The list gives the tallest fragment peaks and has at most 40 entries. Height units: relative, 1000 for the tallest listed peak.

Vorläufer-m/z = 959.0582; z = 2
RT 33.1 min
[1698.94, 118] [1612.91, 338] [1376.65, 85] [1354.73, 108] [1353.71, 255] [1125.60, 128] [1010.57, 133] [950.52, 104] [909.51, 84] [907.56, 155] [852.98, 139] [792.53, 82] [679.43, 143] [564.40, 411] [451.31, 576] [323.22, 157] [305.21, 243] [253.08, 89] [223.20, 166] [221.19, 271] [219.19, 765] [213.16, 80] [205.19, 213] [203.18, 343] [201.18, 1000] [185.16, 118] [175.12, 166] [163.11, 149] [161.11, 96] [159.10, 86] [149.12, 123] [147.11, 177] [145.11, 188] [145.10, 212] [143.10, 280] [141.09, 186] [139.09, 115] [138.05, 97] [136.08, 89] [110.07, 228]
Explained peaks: 451.31 (y_1) | 564.40 (y_2) | 1353.71 (b_9) | 907.56 (b_5) | 679.43 (y_3) | 852.98 (y_9++) | 1010.57 (y_6) | 1125.60 (y_7) | 185.16 (a_2) | 909.51 (y_5) | 792.53 (b_4) | 213.16 (b_2)
Candidates, best first:
1. IVFK[+304.2054]DTTEDIK[+304.2054] (prob. 0.99)
Calculated monoisotopic mass: 1916.1080 Da
Error: -3.2 ppm
Bonds covered: 7 of 10
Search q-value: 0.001
Protein: Fibronectin type-III domain-containing protein (C7M84_009145, A0A3R7PHX2)
Location: 1316-1326
Protein's organism: Penaeus vannamei
Observed mass: 1916.102 Da

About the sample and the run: Sample from Penaeus vannamei. Conditions of this sample: material: hepatopancreas; treatment: white spot syndrome virus infection; time: 12 h post infection. enzyme=trypsin. Instrument used: Q Exactive HF.